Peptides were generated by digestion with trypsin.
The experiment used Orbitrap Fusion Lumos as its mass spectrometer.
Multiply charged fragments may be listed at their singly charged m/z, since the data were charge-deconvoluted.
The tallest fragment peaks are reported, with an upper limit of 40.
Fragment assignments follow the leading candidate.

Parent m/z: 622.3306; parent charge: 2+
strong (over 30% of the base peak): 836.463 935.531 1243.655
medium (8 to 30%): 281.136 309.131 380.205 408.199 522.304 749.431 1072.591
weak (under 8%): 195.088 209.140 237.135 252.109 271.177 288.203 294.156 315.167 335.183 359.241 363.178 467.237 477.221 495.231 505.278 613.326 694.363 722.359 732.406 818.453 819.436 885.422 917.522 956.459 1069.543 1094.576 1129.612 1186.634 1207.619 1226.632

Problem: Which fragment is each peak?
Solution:
195.088,internal GH
209.140,internal HV-CO
237.135,internal HV
252.109,internal GGH
271.177,y2-NH3+
281.136,a4+
288.203,y2+
294.156,internal GHV
309.131,b4+
315.167,internal VSQ
359.241,y3+
380.205,a5+
408.199,b5+
467.237,a6+
477.221,b6-H2O+
495.231,b6+
505.278,y4-NH3+
522.304,y4+
613.326,p-H2O++
694.363,a8+
722.359,b8+
732.406,y6-NH3+
749.431,y6+
818.453,y7-H2O+
819.436,y7-NH3+
836.463,y7+
885.422,b9+
917.522,y8-H2O+
935.531,y8+
956.459,b10+
1069.543,b11+
1072.591,y9+
1129.612,y10+
1186.634,y11+
1243.655,p+

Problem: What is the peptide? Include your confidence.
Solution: GGGHVSQVYAIR [near certain, 99%]

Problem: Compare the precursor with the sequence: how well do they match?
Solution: Taking 622.3307 as the calculated m/z, the error equals -0.2 ppm.

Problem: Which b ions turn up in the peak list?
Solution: b4, b5, b6, b8, b9, b10 and b11.

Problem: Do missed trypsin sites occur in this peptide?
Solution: Missed cleavages: none.

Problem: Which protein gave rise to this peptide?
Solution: Small ribosomal subunit protein uS9A (RPS16A, P0CX51), residues 71 to 82.